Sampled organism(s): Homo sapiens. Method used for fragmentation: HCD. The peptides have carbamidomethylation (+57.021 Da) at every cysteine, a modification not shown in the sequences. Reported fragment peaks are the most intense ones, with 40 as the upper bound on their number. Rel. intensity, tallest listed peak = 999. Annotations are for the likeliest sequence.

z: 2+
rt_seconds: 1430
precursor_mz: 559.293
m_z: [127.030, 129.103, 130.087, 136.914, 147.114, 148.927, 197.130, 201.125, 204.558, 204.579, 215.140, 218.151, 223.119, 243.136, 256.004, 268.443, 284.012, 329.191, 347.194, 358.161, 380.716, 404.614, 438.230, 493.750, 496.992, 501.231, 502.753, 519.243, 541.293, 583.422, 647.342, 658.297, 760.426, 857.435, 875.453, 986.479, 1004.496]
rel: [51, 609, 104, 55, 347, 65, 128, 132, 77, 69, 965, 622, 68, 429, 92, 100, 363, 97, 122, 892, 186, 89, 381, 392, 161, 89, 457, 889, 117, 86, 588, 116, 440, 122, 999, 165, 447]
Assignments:
147.11  y1 +K
218.15  y2 +A
347.19  y3 +E
519.24  y5 +GD
647.34  y6 +K
760.43  y7 +L
380.72  y7^2
875.45  y8 +D
438.23  y8^2
1004.50  y9 +E
502.75  y9^2
243.14  b2 +IE
358.16  b3 +D
129.10  y1-18
130.09  y1-17
201.13  y2-17
501.23  y5-18
857.44  y8-18
986.48  y9-18
493.75  y9-18^2
215.14  a2
Best match: IEDLKGDEAK (0.99)
Mods: none | Calculated mass: 1116.5663 Da | Species: Homo sapiens